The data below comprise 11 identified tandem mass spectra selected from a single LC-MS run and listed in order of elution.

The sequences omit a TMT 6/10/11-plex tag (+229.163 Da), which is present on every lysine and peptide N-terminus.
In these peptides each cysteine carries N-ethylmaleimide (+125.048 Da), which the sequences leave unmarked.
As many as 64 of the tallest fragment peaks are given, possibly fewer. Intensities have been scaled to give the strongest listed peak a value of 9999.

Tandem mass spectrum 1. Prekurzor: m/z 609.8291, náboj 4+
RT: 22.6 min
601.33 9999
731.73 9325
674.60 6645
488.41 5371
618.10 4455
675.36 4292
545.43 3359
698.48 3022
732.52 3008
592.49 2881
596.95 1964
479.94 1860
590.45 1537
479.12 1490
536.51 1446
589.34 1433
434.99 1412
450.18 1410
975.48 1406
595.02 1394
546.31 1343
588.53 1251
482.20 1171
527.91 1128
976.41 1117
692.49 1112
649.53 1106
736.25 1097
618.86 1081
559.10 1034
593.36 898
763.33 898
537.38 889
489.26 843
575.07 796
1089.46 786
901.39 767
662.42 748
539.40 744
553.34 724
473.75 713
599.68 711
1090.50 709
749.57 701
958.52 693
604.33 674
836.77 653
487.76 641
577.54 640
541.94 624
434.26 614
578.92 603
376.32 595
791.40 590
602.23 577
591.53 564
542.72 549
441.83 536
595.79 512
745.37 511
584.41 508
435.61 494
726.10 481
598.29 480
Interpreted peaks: {"b11+++": 450.18, "y9++ or b12+++": 488.41, "y10++": 545.43, "b9++": 589.34, "b15+++ or a3+": 592.49, "b10++": 618.10, "y6+": 662.42, "b11++": 674.60, "b18+++": 698.48, "b12++": 731.73, "y7-H2O+": 745.37, "y7+": 763.33, "y9-NH3+": 958.52, "y9+": 975.48, "y9+ isotope": 976.41, "y10+": 1089.46}
Best hit: HRPGALTTNGINPDTSTEIGR
Match probability: 90%
Modified residues: only the fixed ones
Precursor error: +6.3 ppm
Share of listed intensity explained: 43%
Bond coverage: 7 of 20
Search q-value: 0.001
Precursor neutral mass: 2435.287 Da

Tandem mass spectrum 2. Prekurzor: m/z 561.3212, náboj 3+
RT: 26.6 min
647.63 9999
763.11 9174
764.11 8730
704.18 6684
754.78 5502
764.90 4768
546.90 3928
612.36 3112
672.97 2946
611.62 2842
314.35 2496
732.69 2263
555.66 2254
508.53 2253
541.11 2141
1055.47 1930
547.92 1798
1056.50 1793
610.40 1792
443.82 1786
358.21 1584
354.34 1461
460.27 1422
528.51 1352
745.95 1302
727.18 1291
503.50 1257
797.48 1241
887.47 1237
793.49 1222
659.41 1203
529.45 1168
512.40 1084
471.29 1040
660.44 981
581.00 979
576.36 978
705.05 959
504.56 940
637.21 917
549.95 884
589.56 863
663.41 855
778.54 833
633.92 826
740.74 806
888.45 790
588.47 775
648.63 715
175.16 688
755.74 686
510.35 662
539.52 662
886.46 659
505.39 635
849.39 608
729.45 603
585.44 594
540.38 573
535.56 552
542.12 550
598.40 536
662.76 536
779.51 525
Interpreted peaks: {"y1+": 175.16, "b3++": 314.35, "b1+": 358.21, "y4+": 460.27, "b2+": 471.29, "b6-H2O++": 503.50, "b6++": 512.40, "y9++": 528.51, "precursor-H2O+++": 555.66, "y5+": 588.47, "b3-NH3+": 610.40, "b9++": 647.63, "y6+": 659.41, "y11++": 662.76, "b10++": 704.18, "b11++": 754.78, "b5-NH3+": 778.54, "b5-NH3+ isotope": 779.51, "y7+": 887.47, "y7+ isotope": 888.45, "y9+": 1055.47}
Best hit: QLRPACAQALTR
Match probability: 99%
Modified residues: only the fixed ones
Precursor error: +7.2 ppm
Share of listed intensity explained: 38%
Bond coverage: 10 of 11
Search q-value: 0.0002
Precursor neutral mass: 1680.942 Da

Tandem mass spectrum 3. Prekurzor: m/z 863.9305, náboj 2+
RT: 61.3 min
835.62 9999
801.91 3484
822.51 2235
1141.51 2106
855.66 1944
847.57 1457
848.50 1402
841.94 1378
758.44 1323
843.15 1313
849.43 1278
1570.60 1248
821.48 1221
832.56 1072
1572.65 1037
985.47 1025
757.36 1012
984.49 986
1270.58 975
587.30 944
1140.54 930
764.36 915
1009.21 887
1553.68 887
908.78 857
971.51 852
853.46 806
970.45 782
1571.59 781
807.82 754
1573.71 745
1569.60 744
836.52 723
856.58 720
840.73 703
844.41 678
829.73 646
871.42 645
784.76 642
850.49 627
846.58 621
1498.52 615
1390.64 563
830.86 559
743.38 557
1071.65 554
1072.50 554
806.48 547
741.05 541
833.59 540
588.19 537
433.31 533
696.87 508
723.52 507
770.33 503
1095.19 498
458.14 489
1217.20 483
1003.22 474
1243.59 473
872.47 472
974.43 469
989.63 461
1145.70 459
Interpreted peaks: {"b1+": 458.14, "b2+": 587.30, "y6+": 743.38, "b4+": 757.36, "b5-H2O+": 853.46, "b5+": 871.42, "y8+": 970.45, "b6+": 984.49, "b7+": 1071.65, "y10+": 1140.54}
Best hit: CEGINISGNFYR
Match probability: 90%
Modified residues: only the fixed ones
Precursor error: +6.8 ppm
Share of listed intensity explained: 12%
Bond coverage: 6 of 11
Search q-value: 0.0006
Precursor neutral mass: 1725.846 Da

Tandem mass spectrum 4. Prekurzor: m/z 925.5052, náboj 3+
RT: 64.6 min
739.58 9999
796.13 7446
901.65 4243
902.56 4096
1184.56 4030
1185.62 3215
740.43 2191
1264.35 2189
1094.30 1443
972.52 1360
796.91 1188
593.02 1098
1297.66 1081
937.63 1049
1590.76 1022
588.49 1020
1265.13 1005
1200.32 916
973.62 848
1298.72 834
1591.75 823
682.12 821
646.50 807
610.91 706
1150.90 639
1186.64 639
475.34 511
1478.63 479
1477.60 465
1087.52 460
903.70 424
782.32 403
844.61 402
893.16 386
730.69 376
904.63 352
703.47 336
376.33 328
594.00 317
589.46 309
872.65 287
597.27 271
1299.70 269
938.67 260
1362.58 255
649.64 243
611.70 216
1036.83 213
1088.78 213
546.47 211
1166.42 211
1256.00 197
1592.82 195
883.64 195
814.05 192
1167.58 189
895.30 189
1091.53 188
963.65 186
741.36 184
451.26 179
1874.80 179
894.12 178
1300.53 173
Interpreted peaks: {"y1+": 376.33, "y2+": 475.34, "b7++": 546.47, "y3+": 588.49, "y3+ isotope": 589.46, "y9++": 593.02, "b8++": 610.91, "b9++": 646.50, "y10++": 649.64, "b10++": 682.12, "y4+": 703.47, "b11++": 739.58, "b5-H2O+": 782.32, "b12++": 796.13, "b13++": 844.61, "y6+ or b14++": 901.65, "b15++": 937.63, "y7+": 972.52, "y7+ isotope": 973.62, "y8+": 1087.52, "b7+": 1091.53, "b18++ or y18-H2O++": 1094.30, "y9+": 1184.56, "y9+ isotope": 1185.62, "b20++": 1200.32, "y10+": 1297.66, "y10+ isotope": 1298.72, "b10+": 1362.58, "b11+": 1477.60, "b11+ isotope": 1478.63, "b12+": 1590.76, "b12+ isotope": 1591.75}
Best hit: RAIETYQEAADLPDAPTDLVK
Match probability: 99%
Modified residues: only the fixed ones
Precursor error: +1.2 ppm
Share of listed intensity explained: 72%
Bond coverage: 13 of 20
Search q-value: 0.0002
Precursor neutral mass: 2773.494 Da

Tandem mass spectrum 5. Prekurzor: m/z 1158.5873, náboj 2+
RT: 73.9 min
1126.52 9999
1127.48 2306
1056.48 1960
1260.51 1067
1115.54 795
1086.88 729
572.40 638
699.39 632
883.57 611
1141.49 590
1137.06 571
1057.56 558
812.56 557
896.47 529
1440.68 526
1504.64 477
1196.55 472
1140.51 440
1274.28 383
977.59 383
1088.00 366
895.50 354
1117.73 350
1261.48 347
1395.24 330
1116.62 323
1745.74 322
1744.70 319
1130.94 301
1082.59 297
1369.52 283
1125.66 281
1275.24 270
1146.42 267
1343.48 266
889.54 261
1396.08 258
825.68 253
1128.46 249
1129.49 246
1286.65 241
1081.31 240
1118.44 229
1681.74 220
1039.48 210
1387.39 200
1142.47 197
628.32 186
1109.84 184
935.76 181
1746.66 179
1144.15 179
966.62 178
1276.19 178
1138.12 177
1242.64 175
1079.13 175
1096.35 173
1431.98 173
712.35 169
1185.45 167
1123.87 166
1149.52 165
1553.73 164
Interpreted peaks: {"y5+": 572.40, "b4+": 699.39, "b5+": 812.56, "b6+": 883.57, "y11-NH3+": 1039.48, "y11+": 1056.48, "y11+ isotope": 1057.56, "b9+": 1260.51, "b9+ isotope": 1261.48, "y13+": 1286.65, "y15+": 1504.64, "b15+": 1744.70}
Best hit: CIGAIAM[+15.9949]TEPGAGSDLQGVR
Match probability: 90%
Modified residues: oxidation on M7
Precursor error: +6.4 ppm
Share of listed intensity explained: 22%
Bond coverage: 6 of 19
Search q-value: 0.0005
Precursor neutral mass: 2315.160 Da

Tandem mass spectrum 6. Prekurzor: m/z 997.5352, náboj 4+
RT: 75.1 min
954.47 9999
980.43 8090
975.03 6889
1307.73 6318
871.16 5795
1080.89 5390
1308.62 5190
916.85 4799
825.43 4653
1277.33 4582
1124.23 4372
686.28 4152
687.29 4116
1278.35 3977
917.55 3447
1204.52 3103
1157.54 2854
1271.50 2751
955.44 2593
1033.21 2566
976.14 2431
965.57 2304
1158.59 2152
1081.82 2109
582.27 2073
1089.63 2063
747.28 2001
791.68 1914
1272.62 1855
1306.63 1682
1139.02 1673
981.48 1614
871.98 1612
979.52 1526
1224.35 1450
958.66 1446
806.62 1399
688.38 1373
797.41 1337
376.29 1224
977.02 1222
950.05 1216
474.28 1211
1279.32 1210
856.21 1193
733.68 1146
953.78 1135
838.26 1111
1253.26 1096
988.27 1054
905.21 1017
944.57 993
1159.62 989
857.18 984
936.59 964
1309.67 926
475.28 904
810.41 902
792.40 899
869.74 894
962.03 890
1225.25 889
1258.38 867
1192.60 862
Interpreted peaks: {"y1+": 376.29, "y2+": 733.68, "b5+": 747.28, "y9++": 791.68, "b11++": 806.62, "y10++": 856.21, "b12++": 871.16, "y12++": 962.03, "y4+": 965.57, "b15++": 1033.21, "y22+++ or b16-H2O++": 1080.89, "b16++": 1089.63, "y15++": 1124.23, "b17++": 1139.02}
Best hit: SGEEDSSVFSKEPLNIVETQEEETMKK
Match probability: 90%
Modified residues: only the fixed ones
Precursor error: +6.6 ppm
Share of listed intensity explained: 22%
Bond coverage: 10 of 26
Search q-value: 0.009
Precursor neutral mass: 3986.112 Da

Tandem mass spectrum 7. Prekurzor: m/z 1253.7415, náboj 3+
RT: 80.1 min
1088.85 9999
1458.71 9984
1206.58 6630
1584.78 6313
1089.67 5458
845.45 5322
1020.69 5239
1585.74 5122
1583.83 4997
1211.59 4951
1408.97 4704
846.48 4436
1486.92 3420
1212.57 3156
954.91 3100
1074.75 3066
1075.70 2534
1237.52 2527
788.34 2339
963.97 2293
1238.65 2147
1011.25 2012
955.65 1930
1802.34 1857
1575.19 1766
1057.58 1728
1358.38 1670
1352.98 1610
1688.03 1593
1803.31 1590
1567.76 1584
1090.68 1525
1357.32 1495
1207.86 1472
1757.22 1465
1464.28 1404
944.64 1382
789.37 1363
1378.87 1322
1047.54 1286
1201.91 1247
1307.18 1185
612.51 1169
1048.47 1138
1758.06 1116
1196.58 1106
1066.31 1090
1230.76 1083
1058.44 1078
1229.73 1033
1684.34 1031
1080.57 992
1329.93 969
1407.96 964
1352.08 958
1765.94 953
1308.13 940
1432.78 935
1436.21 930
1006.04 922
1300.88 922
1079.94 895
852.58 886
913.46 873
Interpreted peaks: {"y6+": 788.34, "y6+ isotope": 789.37, "y7+": 845.45, "y8+": 944.64, "y9+": 1057.58, "y9+ isotope": 1058.44, "b15++": 1088.85, "y11+": 1229.73, "b20-H2O++": 1307.18, "b21++": 1352.08, "a8+": 1378.87, "y14+": 1486.92, "y15+": 1583.83}
Best hit: RPEKPVLQGLTFTLHPGTVTALVGPNGSGK
Match probability: 90%
Modified residues: only the fixed ones
Precursor error: +5.6 ppm
Share of listed intensity explained: 24%
Bond coverage: 7 of 29
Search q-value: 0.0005
Precursor neutral mass: 3758.203 Da

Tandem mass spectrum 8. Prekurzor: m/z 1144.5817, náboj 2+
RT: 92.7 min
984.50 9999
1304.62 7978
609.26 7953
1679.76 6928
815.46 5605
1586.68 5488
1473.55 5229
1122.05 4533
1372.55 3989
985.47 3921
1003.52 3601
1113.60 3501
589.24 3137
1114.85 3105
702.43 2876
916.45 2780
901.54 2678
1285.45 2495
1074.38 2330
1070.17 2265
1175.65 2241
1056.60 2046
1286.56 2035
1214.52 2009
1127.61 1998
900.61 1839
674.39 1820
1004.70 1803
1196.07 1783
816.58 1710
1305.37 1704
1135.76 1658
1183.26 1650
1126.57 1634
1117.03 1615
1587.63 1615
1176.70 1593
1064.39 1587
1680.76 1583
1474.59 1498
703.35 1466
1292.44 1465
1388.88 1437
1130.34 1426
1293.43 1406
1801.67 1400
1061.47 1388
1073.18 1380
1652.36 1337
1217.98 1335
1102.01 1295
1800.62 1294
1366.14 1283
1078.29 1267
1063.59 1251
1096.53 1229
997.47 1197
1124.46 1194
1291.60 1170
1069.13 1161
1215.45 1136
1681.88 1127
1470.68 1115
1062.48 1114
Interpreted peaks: {"b3+": 589.24, "y5+": 609.26, "a4+": 674.39, "b4+": 702.43, "b4+ isotope": 703.35, "b5+": 815.46, "b5+ isotope": 816.58, "b6+": 916.45, "y8+": 984.50, "y8+ isotope": 985.47, "b7+": 1003.52, "b7+ isotope": 1004.70, "b8-H2O+": 1056.60, "y9+": 1113.60, "precursor-H2O++": 1135.76, "b9+": 1175.65, "b9+ isotope": 1176.70, "y10+": 1214.52, "y10+ isotope": 1215.45, "y11+": 1285.45, "b10+": 1304.62, "y12+": 1372.55, "y13+": 1473.55, "y13+ isotope": 1474.59, "y14+": 1586.68, "y14+ isotope": 1587.63, "b13+": 1679.76, "b13+ isotope": 1680.76}
Best hit: MNNILTSATEPYDLSFSR
Match probability: 99%
Modified residues: only the fixed ones
Precursor error: +5.7 ppm
Share of listed intensity explained: 62%
Bond coverage: 9 of 17
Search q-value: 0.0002
Precursor neutral mass: 2287.149 Da

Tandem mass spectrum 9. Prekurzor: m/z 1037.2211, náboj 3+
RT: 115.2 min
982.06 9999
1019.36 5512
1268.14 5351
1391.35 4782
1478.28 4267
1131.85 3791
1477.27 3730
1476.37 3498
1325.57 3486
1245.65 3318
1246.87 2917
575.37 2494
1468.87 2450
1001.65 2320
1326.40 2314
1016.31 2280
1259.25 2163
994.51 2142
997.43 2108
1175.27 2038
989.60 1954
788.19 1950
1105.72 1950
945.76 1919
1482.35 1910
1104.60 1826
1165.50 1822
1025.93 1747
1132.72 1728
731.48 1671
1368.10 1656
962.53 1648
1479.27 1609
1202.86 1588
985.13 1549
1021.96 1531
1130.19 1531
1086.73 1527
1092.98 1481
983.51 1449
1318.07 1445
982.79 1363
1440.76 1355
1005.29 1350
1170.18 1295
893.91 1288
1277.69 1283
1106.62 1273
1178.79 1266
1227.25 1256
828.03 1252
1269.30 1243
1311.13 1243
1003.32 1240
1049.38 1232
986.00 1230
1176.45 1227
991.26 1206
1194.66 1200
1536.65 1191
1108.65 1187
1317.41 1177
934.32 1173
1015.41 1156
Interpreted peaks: {"b3+": 575.37, "y8++": 731.48, "y9++": 788.19, "b7+": 1019.36, "y7+": 1104.60, "b15++": 1131.85, "b17++": 1245.65, "y17++": 1268.14, "b9+": 1277.69, "b18++": 1311.13, "y18++": 1325.57, "y19++": 1391.35}
Best hit: VMDVTEDEEEEIKQEINMLK
Match probability: 99%
Modified residues: only the fixed ones
Precursor error: +7.6 ppm
Share of listed intensity explained: 27%
Bond coverage: 11 of 19
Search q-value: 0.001
Precursor neutral mass: 3108.641 Da

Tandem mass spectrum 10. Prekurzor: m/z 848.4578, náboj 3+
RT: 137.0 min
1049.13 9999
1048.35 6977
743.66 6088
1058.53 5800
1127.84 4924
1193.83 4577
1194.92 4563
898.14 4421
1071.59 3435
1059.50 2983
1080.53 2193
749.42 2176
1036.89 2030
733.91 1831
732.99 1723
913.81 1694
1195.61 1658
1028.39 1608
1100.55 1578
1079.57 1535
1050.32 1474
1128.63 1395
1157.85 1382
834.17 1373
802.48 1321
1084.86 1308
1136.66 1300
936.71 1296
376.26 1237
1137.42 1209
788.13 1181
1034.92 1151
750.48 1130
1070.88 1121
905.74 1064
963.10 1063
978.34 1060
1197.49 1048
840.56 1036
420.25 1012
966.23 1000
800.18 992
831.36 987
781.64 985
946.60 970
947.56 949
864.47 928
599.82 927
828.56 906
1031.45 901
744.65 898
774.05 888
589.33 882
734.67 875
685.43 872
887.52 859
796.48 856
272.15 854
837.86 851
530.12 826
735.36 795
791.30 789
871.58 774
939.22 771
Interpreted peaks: {"y2+": 272.15, "b11++": 732.99, "y13-NH3++": 735.36, "y13++": 743.66, "y14++": 800.18, "b5+": 831.36, "y16++": 905.74, "y8+": 966.23, "b16++": 1036.89, "b7+": 1058.53, "b7+ isotope": 1059.50, "y9+": 1079.57, "b18-H2O++": 1127.84, "b18++": 1136.66}
Best hit: FMPEPNLPPLVLYDDTSLPR
Match probability: 90%
Modified residues: only the fixed ones
Precursor error: +6.7 ppm
Share of listed intensity explained: 27%
Bond coverage: 8 of 19
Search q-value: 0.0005
Precursor neutral mass: 2542.352 Da

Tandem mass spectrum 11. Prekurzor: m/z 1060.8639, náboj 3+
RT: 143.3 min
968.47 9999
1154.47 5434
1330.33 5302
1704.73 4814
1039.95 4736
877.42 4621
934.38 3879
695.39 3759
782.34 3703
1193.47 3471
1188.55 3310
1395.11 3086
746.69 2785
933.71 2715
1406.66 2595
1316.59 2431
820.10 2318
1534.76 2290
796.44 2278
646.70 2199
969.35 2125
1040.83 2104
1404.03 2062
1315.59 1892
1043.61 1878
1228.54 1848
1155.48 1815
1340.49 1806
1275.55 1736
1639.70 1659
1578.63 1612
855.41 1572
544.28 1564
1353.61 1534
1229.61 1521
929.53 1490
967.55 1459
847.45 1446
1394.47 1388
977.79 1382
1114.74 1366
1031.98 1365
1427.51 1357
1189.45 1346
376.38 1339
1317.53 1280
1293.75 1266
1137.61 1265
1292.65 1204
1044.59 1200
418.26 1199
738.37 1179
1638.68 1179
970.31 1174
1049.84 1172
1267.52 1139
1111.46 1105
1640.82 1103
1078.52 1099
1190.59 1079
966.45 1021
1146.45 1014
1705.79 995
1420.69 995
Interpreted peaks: {"y1+": 376.38, "y4+": 738.37, "b11++": 746.69, "b12++": 820.10, "b14++": 877.42, "b15++": 933.71, "y5+": 966.45, "b7+": 1078.52, "y7+": 1228.54, "y7+ isotope": 1229.61, "y8+": 1315.59, "b10+": 1420.69, "b12+": 1638.68}
Best hit: VYDTQLENVEAFGGLSDFCNTFK
Match probability: 90%
Modified residues: only the fixed ones
Precursor error: +5.4 ppm
Share of listed intensity explained: 18%
Bond coverage: 10 of 22
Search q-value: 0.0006
Precursor neutral mass: 3179.570 Da

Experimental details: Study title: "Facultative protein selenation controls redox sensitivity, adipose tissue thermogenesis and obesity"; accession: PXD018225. The sample was prepared from Mus musculus. The study developed a mass spectrometric method to detect selenium incorporated into proteins in place of sulfur, focusing on thermogenic adipose tissue in mice. It examined facultative selenocysteine incorporation at cysteine sites such as UCP1 C253 and the effect of dietary selenium supplementation. Digestion enzyme: trypsin. Fragmentation was carried out by CID, with LTQ Orbitrap Velos as the instrument. Low-resolution MS/MS; allow 0.5 m/z on fragment masses.